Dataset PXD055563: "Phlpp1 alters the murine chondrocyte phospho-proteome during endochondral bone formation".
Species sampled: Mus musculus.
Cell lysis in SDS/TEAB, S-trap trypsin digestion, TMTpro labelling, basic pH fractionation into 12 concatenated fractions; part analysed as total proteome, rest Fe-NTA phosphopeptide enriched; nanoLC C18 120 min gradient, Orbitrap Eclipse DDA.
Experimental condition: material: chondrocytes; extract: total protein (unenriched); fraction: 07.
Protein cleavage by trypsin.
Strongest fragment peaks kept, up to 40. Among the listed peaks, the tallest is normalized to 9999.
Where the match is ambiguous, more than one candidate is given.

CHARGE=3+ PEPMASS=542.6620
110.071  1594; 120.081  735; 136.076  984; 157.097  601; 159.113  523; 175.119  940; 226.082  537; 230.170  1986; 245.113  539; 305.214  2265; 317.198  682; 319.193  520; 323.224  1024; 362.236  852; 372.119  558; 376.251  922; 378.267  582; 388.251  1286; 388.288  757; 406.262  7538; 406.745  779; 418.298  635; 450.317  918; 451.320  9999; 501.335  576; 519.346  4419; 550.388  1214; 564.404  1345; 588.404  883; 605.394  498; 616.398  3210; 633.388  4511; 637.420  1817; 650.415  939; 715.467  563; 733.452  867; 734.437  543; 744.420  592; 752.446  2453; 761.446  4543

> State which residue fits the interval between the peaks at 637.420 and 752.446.
Observed 115.026, residue mass 115.027, matched to aspartate (D).

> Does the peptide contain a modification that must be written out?
Yes. Reportable: a TMTpro tag on the N-terminus and a TMTpro tag on K9.

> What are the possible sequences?
- [TMTpro]-TLNQIDSVK[TMTpro] (confidence 0.99)

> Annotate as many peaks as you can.
451.320 y1, 550.388 y2, 637.420 y3, 752.446 y4, 406.262 b1, 519.346 b2, 633.388 b3, 761.446 b4, 734.437 y4-H2O, 501.335 b2-H2O, 744.420 b4-NH3, 378.267 a1, 605.394 a3, 733.452 a4, 305.214 intact tag

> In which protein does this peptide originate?
Alpha-2-HS-glycoprotein (AHSG, P12763, Bos taurus), residues 59 to 67.

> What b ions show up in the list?
b1, b2, b3 and b4.

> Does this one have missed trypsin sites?
The peptide contains none.